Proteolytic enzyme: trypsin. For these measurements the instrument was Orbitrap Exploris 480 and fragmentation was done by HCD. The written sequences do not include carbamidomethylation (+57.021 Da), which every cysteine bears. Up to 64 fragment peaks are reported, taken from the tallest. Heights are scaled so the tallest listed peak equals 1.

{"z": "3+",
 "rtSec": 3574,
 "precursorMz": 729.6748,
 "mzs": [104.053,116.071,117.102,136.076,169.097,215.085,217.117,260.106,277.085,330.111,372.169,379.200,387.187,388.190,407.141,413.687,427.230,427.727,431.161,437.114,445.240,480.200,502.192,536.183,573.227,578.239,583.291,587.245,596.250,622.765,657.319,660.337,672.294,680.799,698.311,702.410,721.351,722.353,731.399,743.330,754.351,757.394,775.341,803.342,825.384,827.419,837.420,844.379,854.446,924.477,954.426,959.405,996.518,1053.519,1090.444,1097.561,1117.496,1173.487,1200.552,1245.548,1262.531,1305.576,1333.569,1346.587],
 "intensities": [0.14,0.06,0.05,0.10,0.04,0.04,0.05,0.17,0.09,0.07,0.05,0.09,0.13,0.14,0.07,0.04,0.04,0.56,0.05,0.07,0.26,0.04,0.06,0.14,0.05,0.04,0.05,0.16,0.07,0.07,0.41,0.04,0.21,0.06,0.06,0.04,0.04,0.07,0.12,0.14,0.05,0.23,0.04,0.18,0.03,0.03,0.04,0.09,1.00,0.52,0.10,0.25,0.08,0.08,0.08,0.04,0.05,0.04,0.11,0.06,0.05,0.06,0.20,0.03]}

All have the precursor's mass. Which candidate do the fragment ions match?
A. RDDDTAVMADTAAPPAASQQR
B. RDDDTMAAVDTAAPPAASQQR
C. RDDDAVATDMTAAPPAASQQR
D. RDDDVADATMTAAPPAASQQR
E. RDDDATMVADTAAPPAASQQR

C
Count the b and y ions that match: 12 for A, 12 for B, 18 for C, 15 for D and 13 for E.

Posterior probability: 0.99
Interpreted peaks: 104.053 Imm-M, 169.097 internal-AP, 372.169 b7 2+, 379.200 y7 2+, 387.187 internal-VATD, 413.687 b8-H2O 2+, 427.727 y8 2+, 502.192 b4, 573.227 b5, 587.245 b11-H2O 2+, 596.250 b11 2+, 622.765 b12-H2O 2+, 660.337 y6, 672.294 b6, 743.330 b7, 757.394 y7, 837.420 y8-NH3, 844.379 b8, 854.446 y8, 959.405 b9, 996.518 y10, 1090.444 b10, 1097.561 y11, 1173.487 b11-H2O, 1262.531 b12, 1305.576 a13, 1333.569 b13